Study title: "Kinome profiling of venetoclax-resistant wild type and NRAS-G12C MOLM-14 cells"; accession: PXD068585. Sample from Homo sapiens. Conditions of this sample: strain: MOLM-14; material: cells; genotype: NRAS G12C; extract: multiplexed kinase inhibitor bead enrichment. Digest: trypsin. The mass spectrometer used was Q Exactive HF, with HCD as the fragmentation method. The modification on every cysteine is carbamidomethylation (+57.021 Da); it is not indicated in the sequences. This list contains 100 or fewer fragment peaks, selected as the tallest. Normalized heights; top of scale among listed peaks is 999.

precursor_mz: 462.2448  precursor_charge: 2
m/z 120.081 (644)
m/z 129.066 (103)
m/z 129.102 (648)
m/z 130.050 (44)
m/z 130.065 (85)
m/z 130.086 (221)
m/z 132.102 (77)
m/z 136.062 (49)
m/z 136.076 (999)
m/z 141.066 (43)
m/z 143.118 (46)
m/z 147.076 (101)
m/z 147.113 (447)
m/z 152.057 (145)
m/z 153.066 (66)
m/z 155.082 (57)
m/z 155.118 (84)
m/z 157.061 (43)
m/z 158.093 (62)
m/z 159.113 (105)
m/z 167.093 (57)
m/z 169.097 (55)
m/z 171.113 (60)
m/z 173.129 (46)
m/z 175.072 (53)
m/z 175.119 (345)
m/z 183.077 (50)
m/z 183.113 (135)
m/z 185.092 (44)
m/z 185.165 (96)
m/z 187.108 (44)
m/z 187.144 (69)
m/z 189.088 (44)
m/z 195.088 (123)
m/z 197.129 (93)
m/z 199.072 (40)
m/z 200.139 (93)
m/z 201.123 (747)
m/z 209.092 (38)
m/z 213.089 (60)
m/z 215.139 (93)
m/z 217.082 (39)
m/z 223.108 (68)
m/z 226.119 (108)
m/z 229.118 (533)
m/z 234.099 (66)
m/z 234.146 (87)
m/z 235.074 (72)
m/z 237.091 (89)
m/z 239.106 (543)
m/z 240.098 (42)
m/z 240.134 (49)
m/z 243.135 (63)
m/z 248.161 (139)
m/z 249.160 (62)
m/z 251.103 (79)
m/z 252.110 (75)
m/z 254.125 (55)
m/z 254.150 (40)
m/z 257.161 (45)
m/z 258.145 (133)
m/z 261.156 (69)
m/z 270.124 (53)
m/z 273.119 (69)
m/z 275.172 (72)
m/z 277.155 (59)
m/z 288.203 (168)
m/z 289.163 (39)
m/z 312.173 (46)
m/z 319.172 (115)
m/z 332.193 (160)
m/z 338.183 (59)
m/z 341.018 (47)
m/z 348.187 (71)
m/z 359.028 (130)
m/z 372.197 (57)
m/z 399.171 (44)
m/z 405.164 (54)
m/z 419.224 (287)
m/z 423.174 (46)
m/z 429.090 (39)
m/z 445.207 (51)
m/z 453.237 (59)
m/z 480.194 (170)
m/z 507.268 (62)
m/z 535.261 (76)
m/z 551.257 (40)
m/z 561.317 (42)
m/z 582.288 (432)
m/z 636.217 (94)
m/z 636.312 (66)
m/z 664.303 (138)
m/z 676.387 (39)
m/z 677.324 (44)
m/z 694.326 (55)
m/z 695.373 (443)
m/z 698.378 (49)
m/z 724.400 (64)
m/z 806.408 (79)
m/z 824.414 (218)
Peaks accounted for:
y1 +K	147.11
y2 +Q	275.17
y3 +G	332.19
y4 +S	419.22
y5 +Y	582.29
y6 +I	695.37
y6^2	348.19
y7 +E	824.41
b2 +VE	229.12
y1-H2O	129.10
y1-NH3	130.09
y2-H2O	257.16
y2-NH3	258.15
y7-H2O	806.41
a2	201.12
precursor-H2O^2	453.24
internal SGQ	273.12
immonium Y	136.08
Best hit: VEIYSGQK
Match confidence: secure
Modifications: none
Elemental formula: C41H66N10O14
Calculated mass: 922.4760 Da
Precursor mass error: -1.0 ppm
Intensity explained: 44%
Cleavages seen: 7 of 7
Organism: Homo sapiens
Order not fixed by the main ion series: none